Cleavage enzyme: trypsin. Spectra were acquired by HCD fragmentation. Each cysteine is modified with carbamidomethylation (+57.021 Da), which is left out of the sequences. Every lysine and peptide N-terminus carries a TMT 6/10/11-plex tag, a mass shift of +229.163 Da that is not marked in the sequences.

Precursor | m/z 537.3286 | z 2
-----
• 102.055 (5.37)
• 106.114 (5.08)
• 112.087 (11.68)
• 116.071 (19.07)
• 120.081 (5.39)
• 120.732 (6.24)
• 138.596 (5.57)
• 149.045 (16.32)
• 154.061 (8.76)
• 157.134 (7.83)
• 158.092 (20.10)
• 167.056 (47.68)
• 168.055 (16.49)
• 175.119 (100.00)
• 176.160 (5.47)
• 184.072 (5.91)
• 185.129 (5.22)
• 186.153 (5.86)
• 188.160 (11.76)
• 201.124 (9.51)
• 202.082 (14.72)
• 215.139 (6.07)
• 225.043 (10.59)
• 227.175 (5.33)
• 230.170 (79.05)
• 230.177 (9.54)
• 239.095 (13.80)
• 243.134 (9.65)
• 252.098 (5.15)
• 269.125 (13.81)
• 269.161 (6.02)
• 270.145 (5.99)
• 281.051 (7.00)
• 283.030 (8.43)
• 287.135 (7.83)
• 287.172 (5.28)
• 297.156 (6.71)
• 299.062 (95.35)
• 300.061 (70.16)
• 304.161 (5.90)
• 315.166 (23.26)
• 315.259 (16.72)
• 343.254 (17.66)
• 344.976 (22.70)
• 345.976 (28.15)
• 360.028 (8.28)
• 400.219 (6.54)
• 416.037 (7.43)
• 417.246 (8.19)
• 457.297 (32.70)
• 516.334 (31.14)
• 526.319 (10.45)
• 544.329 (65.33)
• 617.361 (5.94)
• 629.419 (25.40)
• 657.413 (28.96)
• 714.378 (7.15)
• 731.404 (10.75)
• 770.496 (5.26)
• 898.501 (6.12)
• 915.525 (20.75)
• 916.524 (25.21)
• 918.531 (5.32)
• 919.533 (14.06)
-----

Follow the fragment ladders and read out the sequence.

The precursor m/z of 537.3286 at charge 2+ translates to a neutral mass of 1072.643 Da.

y ions in order from the C-terminus, measured from water plus a proton (19.018):
y1 175.119: +156.101 = R
y2 304.161: +129.042 = E
y3 417.246: +113.085 = L/I
y5 617.361: +200.115 = perhaps L/I + S, or T + V (order unknown)
y6 731.404: +114.043 = N
Going from the last y ion to the whole peptide (MH+): 342.25 = L/I with the terminal +229.16

From a start of one proton (1.007), the b ions read from the N-terminal end:
b1 343.254: +342.247 = L/I with the terminal +229.16
b2 457.297: +114.043 = N
b3 544.329: +87.032 = S
b4 657.413: +113.084 = L/I
b5 770.496: +113.083 = L/I
From the last b ion to the whole peptide (MH+, less water): 285.14 = perhaps E + R, or V + W (order unknown)

The peptide LNSLLER is the match, with a theoretical mass of 1072.644 Da. Telling L from I takes more than these masses.

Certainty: firm, 99%
Fragment matches:
102.06	immonium E
112.09	immonium R-NH3
158.09	y1-NH3
175.12	y1
230.17	intact tag
287.14	y2-NH3
297.16	int NSL-H2O
304.16	y2
315.17	int NSL
315.26	a1
343.25	b1
400.22	y3-NH3
417.25	y3
457.30	b2
516.33	a3
526.32	b3-H2O
544.33	b3
617.36	y5
629.42	a4
657.41	b4
714.38	y6-NH3
731.40	y6
770.50	b5